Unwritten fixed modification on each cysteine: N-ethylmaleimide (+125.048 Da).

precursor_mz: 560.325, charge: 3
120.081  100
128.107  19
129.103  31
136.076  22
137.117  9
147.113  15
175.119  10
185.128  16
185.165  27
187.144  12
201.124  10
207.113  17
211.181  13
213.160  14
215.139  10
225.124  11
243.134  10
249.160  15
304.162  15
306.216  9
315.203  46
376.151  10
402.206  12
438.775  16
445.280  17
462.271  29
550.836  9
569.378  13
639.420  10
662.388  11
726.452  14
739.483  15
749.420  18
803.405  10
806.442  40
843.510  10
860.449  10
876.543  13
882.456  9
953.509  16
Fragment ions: y1 +K (147.113) | y3 +PA (315.203) | y4 +F (462.271) | y6 +TV (662.388) | y7 +S (749.420) | y8 +G (806.442) | y9 +F (953.509) | b2 +VL (213.160) | b6 (639.420) | b7 +S (726.452) | y1-H2O (129.103) | y2-NH3 (201.124) | a2 (185.165) | F immonium (120.081)
Putative IDs:
1. VLKGQLSFGSTVFPAK (0.99)
PTMs: none
Molecular formula: C79H127N19O21
Calculated monoisotopic mass: 1677.9454 Da
Bonds covered: 9 of 15
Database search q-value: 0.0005
Protein match: Xaa-Pro aminopeptidase ApepP (ApepP, Q9VJG0)
Order not fixed by the main ion series: V1-L2, K3-L6, T11-V12, P14-A15

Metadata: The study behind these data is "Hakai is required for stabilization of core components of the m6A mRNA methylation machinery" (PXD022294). The sample was sourced from Drosophila melanogaster. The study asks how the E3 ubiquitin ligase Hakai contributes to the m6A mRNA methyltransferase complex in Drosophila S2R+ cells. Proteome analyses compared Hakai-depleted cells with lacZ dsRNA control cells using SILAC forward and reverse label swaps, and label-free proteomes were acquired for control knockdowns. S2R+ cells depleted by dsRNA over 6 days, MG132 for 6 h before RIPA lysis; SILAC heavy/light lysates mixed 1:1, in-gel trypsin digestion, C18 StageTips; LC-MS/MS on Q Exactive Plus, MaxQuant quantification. Experimental condition: strain: S2R+; material: cells; silac mix: Hakai knockdown (heavy) vs lacZ control knockdown (light), forward. Digestion: trypsin. The fragmentation method was HCD, and the measurements were made on Q Exactive Plus.